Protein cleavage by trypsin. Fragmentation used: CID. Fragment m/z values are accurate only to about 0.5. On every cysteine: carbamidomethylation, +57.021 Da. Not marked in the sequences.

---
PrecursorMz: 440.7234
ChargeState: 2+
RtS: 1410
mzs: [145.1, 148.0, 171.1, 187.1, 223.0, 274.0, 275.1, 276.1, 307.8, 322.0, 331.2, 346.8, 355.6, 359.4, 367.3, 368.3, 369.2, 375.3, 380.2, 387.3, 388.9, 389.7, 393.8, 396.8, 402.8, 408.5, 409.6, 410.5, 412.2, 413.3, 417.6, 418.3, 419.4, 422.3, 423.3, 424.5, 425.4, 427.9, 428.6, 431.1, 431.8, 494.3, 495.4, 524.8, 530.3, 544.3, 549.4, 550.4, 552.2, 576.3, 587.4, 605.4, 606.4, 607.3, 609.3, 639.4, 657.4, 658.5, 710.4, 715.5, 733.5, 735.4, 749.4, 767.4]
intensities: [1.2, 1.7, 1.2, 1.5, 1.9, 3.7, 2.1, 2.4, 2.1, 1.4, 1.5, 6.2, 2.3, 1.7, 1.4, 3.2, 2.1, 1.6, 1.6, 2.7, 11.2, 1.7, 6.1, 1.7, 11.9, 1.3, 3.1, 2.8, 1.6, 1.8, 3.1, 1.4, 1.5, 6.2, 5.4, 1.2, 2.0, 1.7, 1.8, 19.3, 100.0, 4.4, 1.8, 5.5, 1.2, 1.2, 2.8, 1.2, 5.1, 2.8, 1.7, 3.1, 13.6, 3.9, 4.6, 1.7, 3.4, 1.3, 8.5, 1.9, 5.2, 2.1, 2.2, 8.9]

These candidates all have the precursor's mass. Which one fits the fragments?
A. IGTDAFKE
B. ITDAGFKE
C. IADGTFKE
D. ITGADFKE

A (IGTDAFKE). Tally of matched b and y ions: 13 for A, 7 for B, 7 for C and 8 for D.

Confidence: 0.99
Marked peaks: 431.8 -> precursor-18(2+) | 767.4 -> y7 | 710.4 -> y6 | 423.3 -> y3 | 733.5 -> b7 | 609.3 -> y5 | 494.3 -> y4 | 605.4 -> b6 | 387.3 -> b4 | 276.1 -> y2 | 749.4 -> y7-18 | 495.4 -> y4 13C